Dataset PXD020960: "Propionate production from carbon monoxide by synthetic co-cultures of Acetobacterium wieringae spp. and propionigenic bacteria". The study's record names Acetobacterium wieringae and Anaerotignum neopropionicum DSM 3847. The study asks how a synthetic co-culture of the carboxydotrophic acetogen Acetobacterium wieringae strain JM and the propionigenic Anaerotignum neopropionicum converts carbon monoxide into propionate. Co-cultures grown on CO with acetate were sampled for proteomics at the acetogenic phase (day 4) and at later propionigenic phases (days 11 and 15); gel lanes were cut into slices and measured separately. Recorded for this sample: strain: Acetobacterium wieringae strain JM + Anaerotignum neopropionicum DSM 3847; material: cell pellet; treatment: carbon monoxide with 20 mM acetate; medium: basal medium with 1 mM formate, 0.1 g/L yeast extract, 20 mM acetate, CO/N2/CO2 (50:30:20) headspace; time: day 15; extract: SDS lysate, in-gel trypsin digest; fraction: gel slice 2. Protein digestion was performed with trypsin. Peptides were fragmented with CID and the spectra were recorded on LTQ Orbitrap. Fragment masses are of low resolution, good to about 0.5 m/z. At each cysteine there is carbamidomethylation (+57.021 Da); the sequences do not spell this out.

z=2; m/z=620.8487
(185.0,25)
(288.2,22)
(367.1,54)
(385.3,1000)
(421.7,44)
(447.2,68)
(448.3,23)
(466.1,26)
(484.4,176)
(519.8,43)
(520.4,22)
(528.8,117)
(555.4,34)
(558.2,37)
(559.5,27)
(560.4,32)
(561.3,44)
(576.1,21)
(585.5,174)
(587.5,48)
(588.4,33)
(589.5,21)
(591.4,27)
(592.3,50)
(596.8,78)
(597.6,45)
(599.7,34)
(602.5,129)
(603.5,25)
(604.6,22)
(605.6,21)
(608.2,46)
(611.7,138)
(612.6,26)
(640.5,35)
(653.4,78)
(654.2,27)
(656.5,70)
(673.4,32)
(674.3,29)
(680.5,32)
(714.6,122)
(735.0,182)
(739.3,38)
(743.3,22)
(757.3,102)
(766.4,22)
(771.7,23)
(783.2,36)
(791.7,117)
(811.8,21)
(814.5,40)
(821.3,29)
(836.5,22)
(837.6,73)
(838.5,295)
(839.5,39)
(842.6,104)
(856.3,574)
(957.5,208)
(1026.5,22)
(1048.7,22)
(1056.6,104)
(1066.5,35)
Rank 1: ALVDQETVPIR 0.99
PTMs: none; Molecular formula: C54H93N15O18; Precursor error: +0.4 ppm; Explained intensity: 61%; Bond coverage: 8 of 10; Observed mass: 1239.683 Da; Residues whose order the peaks leave open: A1-L2, I10-R11
What each peak is: 288.2 = y2 +IR | 385.3 = y3 +P | 484.4 = y4 +V | 585.5 = y5 +T | 714.6 = y6 +E | 842.6 = y7 +Q | 957.5 = y8 +D | 1056.6 = y9 +V | 528.8 = y9++ | 656.5 = b6 | 757.3 = b7 +T | 856.3 = b8 +V | 838.5 = b8-H2O | 1048.7 = b10-H2O | 611.7 = parent-H2O++